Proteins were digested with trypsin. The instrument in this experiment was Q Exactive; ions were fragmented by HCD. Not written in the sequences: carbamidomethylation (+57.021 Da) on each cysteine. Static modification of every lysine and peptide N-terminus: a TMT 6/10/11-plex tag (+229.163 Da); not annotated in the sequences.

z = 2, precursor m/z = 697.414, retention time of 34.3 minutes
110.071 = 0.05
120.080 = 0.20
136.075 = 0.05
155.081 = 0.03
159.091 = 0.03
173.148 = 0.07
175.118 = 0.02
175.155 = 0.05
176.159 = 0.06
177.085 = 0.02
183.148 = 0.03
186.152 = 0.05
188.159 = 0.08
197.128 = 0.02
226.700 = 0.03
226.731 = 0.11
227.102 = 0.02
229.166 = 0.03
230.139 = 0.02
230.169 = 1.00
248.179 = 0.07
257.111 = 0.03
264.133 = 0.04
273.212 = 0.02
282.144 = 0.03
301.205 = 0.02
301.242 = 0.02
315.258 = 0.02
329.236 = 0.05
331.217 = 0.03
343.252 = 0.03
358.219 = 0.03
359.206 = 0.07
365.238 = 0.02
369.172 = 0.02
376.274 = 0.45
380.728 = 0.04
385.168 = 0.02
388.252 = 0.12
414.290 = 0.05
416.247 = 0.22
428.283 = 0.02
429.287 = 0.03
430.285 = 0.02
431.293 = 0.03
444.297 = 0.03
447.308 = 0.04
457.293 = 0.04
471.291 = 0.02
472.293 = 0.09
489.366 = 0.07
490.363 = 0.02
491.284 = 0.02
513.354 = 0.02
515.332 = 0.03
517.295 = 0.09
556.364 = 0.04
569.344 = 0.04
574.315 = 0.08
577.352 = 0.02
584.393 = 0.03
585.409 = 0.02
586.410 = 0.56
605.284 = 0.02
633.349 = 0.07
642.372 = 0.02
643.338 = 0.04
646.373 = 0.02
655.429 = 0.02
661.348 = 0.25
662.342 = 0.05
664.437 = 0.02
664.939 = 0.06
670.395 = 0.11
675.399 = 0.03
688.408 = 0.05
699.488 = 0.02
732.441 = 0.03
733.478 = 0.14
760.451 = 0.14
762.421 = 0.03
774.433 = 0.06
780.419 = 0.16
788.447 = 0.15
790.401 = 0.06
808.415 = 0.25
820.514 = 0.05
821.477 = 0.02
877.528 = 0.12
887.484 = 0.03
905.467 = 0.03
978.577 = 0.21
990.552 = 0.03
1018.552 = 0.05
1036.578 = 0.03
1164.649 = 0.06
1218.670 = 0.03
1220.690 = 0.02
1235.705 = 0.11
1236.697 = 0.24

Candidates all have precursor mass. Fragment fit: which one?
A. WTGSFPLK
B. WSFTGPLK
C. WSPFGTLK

A = WTGSFPLK.

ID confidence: almost certain
Labelled peaks:
- 120.08: F immonium
- 159.09: W immonium
- 230.17: intact tag
- 376.27: y1
- 388.25: a1
- 416.25: b1
- 517.30: b2
- 574.32: b3
- 586.41: y3
- 633.35: a4
- 643.34: b4-H2O
- 661.35: b4
- 662.34: b4 isotope
- 688.41: parent-H2O++
- 733.48: y4
- 780.42: a5
- 790.40: b5-H2O
- 808.42: b5
- 820.51: y5
- 877.53: y6
- 905.47: b6
- 978.58: y7
- 990.55: a7
- 1018.55: b7